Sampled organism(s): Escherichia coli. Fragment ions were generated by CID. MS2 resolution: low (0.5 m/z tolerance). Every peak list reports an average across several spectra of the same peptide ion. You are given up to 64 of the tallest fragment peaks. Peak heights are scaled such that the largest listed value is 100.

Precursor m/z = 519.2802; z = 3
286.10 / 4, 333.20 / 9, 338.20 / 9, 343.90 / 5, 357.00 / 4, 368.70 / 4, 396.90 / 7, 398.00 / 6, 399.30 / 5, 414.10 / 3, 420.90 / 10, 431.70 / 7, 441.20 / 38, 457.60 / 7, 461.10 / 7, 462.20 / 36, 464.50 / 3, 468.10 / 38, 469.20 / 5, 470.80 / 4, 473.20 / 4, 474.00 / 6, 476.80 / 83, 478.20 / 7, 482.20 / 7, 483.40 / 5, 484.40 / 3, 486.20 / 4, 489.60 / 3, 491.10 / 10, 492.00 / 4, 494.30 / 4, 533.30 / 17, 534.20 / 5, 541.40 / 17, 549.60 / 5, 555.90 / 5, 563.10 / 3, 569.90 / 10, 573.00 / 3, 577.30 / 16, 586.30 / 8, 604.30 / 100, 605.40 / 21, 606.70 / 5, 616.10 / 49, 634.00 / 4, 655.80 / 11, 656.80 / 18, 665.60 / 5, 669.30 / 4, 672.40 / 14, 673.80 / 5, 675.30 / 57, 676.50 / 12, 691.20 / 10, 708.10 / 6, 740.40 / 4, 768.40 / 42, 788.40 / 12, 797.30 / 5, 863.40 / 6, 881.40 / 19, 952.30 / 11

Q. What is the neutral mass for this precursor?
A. Neutral mass = 3 × (m/z − 1.00728) = 1554.819 Da.

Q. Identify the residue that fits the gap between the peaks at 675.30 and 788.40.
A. Gap: 113.10 | Match: leucine or isoleucine (L/I) | Residue mass: 113.08

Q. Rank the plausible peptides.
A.
1) VILHGTM(+15.99)LAAAESAR - firm

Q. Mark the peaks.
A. y3 333.20; y7 2+ 338.20; b8 2+ 441.20; y4 462.20; y9 2+ 468.10; b9 2+ 476.80; y5 533.30; y5 iso1 534.20; y6-H2O 586.30; y6 604.30; y6 iso1 605.40; y12 2+ 616.10; b13 2+ 655.80; y13 2+ 672.40; y7 675.30; b14 2+ 691.20; b7 768.40; y8 788.40; b8 881.40

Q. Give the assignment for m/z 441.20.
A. The ion at m/z 441.20 is b8 2+, corresponding to the first 8 residues (VILHGTML), charge 2+.